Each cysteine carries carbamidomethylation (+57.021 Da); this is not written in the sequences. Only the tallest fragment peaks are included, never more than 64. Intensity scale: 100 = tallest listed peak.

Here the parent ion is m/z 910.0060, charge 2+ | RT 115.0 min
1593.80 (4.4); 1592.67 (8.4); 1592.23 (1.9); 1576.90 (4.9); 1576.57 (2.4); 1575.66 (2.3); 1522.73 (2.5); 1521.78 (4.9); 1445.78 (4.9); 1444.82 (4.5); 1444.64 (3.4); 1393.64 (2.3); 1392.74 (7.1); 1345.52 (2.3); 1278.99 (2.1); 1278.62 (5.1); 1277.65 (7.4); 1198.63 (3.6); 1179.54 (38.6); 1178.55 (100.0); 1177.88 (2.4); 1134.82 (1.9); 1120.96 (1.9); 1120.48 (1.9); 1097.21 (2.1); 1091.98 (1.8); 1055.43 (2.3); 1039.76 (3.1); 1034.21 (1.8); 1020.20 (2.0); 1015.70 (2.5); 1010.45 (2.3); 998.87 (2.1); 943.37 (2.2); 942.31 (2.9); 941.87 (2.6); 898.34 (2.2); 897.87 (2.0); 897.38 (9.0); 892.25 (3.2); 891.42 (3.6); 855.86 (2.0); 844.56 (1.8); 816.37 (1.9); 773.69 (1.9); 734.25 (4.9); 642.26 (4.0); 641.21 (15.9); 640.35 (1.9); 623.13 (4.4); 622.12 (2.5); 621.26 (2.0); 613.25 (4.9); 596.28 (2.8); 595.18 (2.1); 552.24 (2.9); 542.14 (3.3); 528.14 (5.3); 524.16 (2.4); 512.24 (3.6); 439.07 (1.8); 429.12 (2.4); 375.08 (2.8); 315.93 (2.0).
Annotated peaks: y3 +MPK 375.08 | y5 +FV 621.26 | y6 +L 734.25 | y7 +Y 897.38 | y8 +L 1010.45 | y10 +PA 1178.55 | y11 +V 1277.65 | y12 +D 1392.74 | y13 +E 1521.78 | y14 +A 1592.67 | b5 542.14 | b6 +V 641.21 | b11 1198.63 | b12 +F 1345.52 | b13 +V 1444.82 | b5-H2O 524.16 | b6-H2O 623.13 | a6 613.25 | b6 M+1 642.26 | y10 M+1 1179.54 | y11 M+1 1278.62 | y12 M+1 1393.64 | b13 M+1 1445.78 | y13 M+1 1522.73 | y14 M+1 1593.80
Rank 1: ILAEDVPALYLFVMPK 99%
Mods: none; Calculated monoisotopic mass: 1818.0001 Da; Error: -1.5 ppm; Intensity explained: 72%; Cleavages seen: 11 of 15; Observed mass: 1817.997 Da; Order not fixed by the main ion series: P7-A8, M14-K16

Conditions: The sample under study is from Rhizobium cf. leguminosarum. Proteolysis was carried out with trypsin. Fragmentation: CID; instrument: LTQ Orbitrap Elite. MS2 resolution: low (0.5 m/z tolerance).